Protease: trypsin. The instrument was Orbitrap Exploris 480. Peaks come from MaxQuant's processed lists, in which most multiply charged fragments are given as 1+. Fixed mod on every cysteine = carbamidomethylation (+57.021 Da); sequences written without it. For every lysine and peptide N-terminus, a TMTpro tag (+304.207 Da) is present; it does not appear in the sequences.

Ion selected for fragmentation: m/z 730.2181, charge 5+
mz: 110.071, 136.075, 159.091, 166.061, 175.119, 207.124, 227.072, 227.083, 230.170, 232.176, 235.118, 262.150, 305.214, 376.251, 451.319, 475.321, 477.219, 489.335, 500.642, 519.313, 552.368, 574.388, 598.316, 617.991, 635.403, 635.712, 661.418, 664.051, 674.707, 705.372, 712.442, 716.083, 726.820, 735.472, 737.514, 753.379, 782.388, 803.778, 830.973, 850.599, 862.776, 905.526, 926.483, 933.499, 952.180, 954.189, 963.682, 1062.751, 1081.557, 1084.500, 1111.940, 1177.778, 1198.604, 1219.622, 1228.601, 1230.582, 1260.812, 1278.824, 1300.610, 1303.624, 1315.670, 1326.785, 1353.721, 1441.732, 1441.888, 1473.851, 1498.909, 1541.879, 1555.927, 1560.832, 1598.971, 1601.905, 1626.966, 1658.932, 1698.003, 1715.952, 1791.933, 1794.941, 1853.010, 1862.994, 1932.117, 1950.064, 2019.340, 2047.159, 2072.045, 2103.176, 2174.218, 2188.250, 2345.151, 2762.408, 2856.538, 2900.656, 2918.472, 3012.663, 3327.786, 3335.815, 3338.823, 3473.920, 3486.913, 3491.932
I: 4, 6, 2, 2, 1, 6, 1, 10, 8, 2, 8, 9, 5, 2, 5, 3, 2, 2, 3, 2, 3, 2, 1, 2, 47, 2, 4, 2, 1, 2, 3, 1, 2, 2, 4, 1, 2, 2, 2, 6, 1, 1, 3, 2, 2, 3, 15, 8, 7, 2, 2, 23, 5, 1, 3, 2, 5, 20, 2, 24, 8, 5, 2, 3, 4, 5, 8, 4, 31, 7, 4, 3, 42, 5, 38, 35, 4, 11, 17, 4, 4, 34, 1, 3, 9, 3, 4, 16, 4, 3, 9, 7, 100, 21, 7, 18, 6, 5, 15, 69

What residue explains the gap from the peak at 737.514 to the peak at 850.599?
Peak-to-peak difference 113.085; matches leucine or isoleucine (L/I), residue mass 113.084.

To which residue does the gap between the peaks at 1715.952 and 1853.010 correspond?
Observed difference: 137.058. Matching residue: histidine (H). Residue mass: 137.059.

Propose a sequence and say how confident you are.
KIIVDTYGGAAPHGGGAFSGKDPSK [very strong]

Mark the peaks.
y1+ 451.319
y3+ 635.403
y7+ 1326.785
y8+ 1473.851
y10+ 1601.905
y11+ 1658.932
y12+ 1715.952
y13+ 1853.010
y14+ 1950.064
b1+ 737.514
b2+ 850.599
b3+ 963.682
b4+ 1062.751
b5+ 1177.778
b6+ 1278.824
b7+ 1441.888
b8+ 1498.909
b9+ 1555.927
b10+ 1626.966
b11+ 1698.003
b13+ 1932.117
b16+ 2103.176
b17+ 2174.218
b22+ 3012.663
b6-H2O+ 1260.812
b7-H2O++ 712.442
a10+ 1598.971
int(PH-CO) 207.124
int(PH) 235.118
int(PHGGGA) 477.219
imm. H 110.071
imm. Y 136.075
tag ion 305.214

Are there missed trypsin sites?
2, on the C-terminal side of K1 and K21.